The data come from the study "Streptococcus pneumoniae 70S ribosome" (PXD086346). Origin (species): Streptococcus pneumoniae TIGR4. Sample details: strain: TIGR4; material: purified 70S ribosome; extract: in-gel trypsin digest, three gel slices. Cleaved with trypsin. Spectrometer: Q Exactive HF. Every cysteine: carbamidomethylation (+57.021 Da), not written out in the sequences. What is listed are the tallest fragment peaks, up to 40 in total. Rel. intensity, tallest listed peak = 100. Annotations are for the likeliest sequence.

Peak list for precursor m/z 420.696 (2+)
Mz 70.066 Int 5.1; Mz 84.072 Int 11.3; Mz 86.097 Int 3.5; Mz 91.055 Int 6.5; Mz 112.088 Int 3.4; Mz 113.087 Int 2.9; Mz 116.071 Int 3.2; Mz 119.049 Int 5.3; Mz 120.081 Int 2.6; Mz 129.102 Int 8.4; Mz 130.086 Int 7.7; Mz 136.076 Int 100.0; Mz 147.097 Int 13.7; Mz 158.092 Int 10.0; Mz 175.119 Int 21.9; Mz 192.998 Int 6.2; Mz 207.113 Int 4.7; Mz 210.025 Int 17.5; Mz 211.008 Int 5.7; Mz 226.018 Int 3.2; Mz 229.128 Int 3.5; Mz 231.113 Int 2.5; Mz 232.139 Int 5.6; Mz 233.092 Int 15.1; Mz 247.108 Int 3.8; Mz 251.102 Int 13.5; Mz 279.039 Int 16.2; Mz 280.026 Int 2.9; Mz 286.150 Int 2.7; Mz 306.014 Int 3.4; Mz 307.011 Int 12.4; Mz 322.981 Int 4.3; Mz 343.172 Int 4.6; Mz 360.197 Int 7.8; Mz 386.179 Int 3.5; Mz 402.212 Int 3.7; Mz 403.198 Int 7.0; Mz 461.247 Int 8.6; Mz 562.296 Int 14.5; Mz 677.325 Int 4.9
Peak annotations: 175.119: y1; 232.139: y2; 360.197: y3; 461.247: y4; 562.296: y5; 677.325: y6; 158.092: y1-NH3; 343.172: y3-NH3; 251.102: a2; 112.088: imm R-NH3; 136.076: imm Y
Rank 1: YDTTQGR, 99%
Modified residues: none; Theoretical neutral mass: 839.3773 Da; Bonds covered: 6 of 6; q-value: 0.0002; Species: Streptococcus pneumoniae; Neutral mass: 839.377 Da